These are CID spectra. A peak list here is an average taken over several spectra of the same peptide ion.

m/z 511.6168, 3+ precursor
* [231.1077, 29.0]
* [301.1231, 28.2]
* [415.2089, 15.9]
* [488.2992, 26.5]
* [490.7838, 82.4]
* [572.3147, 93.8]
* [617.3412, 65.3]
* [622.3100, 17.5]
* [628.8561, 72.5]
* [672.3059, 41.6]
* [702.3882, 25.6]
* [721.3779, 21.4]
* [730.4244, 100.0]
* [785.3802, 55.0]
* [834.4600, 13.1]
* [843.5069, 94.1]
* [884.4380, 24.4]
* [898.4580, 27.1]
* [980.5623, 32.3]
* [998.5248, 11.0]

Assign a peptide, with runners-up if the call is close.
EFLYHILEEVIK
ID confidence: very high

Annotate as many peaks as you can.
- y4, 488.2992
- y5, 617.3412
- y6, 730.4244
- y7, 843.5069
- y8, 980.5623
- y8++, 490.7838
- y9++, 572.3147
- y10++, 628.8561
- y11++, 702.3882
- b5-H2O, 672.3059
- b6-H2O, 785.3802
- int. YH, 301.1231

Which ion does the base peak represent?
The ion at m/z 730.4244 is y6, corresponding to the last 6 residues (LEEVIK), charge 1+.

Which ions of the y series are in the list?
y4, y5, y6, y7, y8, y9, y10 and y11.

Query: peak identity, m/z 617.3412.
For m/z 617.3412, the assignment is y5: the last 5 residues (EEVIK), charge 1+.